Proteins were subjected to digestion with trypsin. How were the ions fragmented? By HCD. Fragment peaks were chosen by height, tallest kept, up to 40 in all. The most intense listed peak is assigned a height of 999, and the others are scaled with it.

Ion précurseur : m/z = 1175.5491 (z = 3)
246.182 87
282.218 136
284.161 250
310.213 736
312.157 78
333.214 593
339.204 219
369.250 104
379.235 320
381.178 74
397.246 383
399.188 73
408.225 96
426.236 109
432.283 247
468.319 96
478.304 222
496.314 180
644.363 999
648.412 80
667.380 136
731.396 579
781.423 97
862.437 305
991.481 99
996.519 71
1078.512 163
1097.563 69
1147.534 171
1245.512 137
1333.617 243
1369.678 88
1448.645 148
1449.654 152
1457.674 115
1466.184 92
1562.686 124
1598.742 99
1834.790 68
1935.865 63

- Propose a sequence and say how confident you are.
  #1 SVPLVPQLSLQNSQTSNANDWS[Phospho]SEMSPDVSVK: 98%

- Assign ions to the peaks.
  246.182 y2 | 284.161 b3 | 310.213 int(VPL) | 312.157 int(PDV) | 333.214 y3 | 339.204 int(PQL) | 369.250 a4 | 379.235 b4-H2O | 397.246 b4 | 399.188 int(SPDV) | 426.236 int(PQLS) | 432.283 y4 | 468.319 a5 | 478.304 b5-H2O | 496.314 b5 | 644.363 y6 | 648.412 int(PLVPQL) | 667.380 int(PQLSLQ) | 731.396 y7 | 862.437 y8 | 991.481 y9 | 1078.512 y10 | 1147.534 y11-H3PO4 | 1245.512 y11 | 1333.617 y12-H3PO4 | 1448.645 y13-H3PO4 | 1449.654 y13-H3PO4 13C | 1466.184 y27-H3PO4²⁺ | 1562.686 y14-H3PO4 | 1834.790 y17-H3PO4